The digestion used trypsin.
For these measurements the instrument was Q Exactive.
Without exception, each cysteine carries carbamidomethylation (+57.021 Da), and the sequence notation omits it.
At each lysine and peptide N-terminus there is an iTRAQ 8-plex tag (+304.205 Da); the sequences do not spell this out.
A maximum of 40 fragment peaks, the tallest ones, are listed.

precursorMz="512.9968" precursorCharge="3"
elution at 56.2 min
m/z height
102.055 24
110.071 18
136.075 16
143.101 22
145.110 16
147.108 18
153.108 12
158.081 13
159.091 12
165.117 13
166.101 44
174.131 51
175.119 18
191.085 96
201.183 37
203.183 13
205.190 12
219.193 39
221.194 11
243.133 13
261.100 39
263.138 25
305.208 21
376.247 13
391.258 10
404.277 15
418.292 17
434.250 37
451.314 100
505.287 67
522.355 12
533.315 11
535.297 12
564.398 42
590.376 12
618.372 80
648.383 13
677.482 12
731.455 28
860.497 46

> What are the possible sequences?
AELLEIIK, 0.99

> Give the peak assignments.
102.055 is immonium E, 305.208 is whole tag, 376.247 is b1, 451.314 is y1, 505.287 is b2, 564.398 is y2, 590.376 is a3, 618.372 is b3, 677.482 is y3, 731.455 is b4, 860.497 is b5

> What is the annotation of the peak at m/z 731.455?
Peak m/z 731.455 -> b4: the first 4 residues (AELL), charge 1+.

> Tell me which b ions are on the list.
b1, b2, b3, b4 and b5.

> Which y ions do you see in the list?
y1, y2 and y3.

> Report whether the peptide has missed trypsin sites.
No.